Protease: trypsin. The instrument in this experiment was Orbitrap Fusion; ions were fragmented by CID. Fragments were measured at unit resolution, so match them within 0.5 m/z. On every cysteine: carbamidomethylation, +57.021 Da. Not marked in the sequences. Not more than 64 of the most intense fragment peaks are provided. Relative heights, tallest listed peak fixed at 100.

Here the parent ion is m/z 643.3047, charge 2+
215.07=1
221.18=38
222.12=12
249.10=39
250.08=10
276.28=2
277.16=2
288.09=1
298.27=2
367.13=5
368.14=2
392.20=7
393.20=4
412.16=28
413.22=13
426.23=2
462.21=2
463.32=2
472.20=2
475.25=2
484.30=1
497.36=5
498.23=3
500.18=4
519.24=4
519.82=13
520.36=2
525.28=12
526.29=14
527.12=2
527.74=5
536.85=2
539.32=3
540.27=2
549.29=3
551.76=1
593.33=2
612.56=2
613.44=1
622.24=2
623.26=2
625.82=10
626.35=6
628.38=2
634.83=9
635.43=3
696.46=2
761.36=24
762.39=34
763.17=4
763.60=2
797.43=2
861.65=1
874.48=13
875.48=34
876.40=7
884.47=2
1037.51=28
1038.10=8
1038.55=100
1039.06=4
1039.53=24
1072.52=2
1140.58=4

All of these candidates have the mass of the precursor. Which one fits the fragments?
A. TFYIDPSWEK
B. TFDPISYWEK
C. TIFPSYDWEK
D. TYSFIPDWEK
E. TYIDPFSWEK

The peptide is TFYIDPSWEK (A). How many b and y ions does each candidate match? 10 for A, 6 for B, 3 for C, 3 for D and 4 for E.

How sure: 99%
Fragment ions: 221.18 (a2) | 249.10 (b2) | 412.16 (b3) | 462.21 (y3) | 497.36 (a4) | 519.24 (y8 2+) | 525.28 (b4) | 549.29 (y4) | 622.24 (b5-H2O) | 628.38 (y5-H2O) | 761.36 (y6) | 874.48 (y7) | 1037.51 (y8)